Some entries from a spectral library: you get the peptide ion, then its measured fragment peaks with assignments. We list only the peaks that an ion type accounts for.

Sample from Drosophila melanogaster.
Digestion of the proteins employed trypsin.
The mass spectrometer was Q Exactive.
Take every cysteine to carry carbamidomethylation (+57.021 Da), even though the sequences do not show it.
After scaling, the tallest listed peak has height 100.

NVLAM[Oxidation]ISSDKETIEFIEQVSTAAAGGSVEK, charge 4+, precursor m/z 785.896
101.071 8 "immonium Q" / 102.055 11 "immonium E" / 120.081 46 "immonium F" / 129.066 6 "int. AG" / 129.102 11 "y1-H2O" / 147.112 8 "y1" / 173.092 3 "int. TA" / 186.124 83 "a2" / 187.144 3 "int. TI-CO" / 214.119 53 "b2"
215.139 7 "int. TI" / 233.165 7 "int. FI-CO" / 240.099 20 "int. EQ-H2O" / 243.134 19 "int. IE" / 258.110 6 "int. EQ" / 261.161 4 "int. FI" / 276.155 7 "y2" / 277.118 6 "int. EF" / 327.203 28 "b3" / 332.163 4 "int. LAM[Oxidation]"
339.166 4 "int. EQV-H2O" / 357.177 5 "int. EQV" / 359.690 3 "y8^2" / 371.192 7 "int. IEQ" / 390.200 5 "int. IEF" / 398.240 8 "b4" / 470.257 4 "int. IEQV" / 480.236 5 "y11-H2O^2" / 519.277 8 "y5" / 545.276 8 "b5"
576.299 93 "y6" / 647.334 81 "y7" / 658.362 7 "b6" / 709.857 7 "b13^2" / 718.372 100 "y8" / 765.379 7 "b14-H2O^2" / 789.409 65 "y9" / 890.458 37 "y10" / 895.442 5 "b16-H2O^2" / 977.487 93 "y11"
1076.551 18 "y12" / 1204.596 14 "b11" / 1287.626 13 "b12-H2O" / 1305.628 8 "b12" / 1418.711 8 "b13" / 1547.756 95 "b14" / 1666.833 11 "a15" / 1694.817 45 "b15"
Probability correct: 99%

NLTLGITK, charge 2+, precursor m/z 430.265
129.102 27 "y1-H2O" / 130.086 12 "y1-NH3" / 147.113 23 "y1" / 200.139 100 "a2" / 211.107 7 "b2-NH3" / 228.135 18 "b2" / 230.149 8 "y2-H2O" / 248.160 38 "y2" / 272.159 25 "int. TLG" / 311.172 9 "b3-H2O"
343.233 2 "y3-H2O" / 361.244 3 "y3" / 385.244 8 "int. LTLG" / 418.266 25 "y4" / 531.351 19 "y5" / 632.397 48 "y6"
Probability correct: 99%

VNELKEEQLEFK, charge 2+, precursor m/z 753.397
120.081 76 "immonium F" / 129.102 100 "y1-H2O" / 130.086 18 "y1-NH3" / 147.112 77 "y1" / 186.124 23 "a2" / 214.119 63 "b2" / 244.093 18 "int. NE" / 294.181 56 "y2" / 343.160 69 "b3" / 456.241 16 "b4"
582.315 27 "y9^2" / 647.339 21 "y5-NH3" / 695.354 23 "y11-NH3^2" / 793.404 22 "y6" / 904.424 20 "y7-H2O" / 922.441 32 "y7" / 1050.537 62 "y8" / 1163.631 23 "y9"
Probability correct: 99%